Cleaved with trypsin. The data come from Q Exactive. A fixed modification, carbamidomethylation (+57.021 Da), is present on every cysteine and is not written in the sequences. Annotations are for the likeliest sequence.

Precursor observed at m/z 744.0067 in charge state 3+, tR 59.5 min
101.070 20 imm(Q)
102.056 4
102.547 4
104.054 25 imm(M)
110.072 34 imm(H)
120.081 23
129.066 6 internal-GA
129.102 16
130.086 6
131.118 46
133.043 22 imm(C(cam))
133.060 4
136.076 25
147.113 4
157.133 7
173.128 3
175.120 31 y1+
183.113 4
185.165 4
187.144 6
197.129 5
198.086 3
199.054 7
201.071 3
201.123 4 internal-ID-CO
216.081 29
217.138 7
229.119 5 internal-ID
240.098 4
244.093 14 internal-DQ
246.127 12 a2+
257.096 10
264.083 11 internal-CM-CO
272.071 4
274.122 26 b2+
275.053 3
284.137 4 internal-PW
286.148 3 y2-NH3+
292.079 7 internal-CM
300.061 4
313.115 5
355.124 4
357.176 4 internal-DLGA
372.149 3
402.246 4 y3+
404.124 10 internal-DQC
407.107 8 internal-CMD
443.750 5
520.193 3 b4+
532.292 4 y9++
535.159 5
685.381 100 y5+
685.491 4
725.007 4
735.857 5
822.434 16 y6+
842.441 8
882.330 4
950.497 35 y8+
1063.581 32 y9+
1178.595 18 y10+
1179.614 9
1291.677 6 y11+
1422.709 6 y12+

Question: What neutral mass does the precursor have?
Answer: The value is 2228.998 Da, the product of (m/z − 1.00728) and 3.

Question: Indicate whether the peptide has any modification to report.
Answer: No, nothing to report.

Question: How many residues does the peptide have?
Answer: Number of residues: 18.

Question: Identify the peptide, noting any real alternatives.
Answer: ICMDQCMIDLGAHPWVQR
ID confidence: high, 99%
Other candidates: none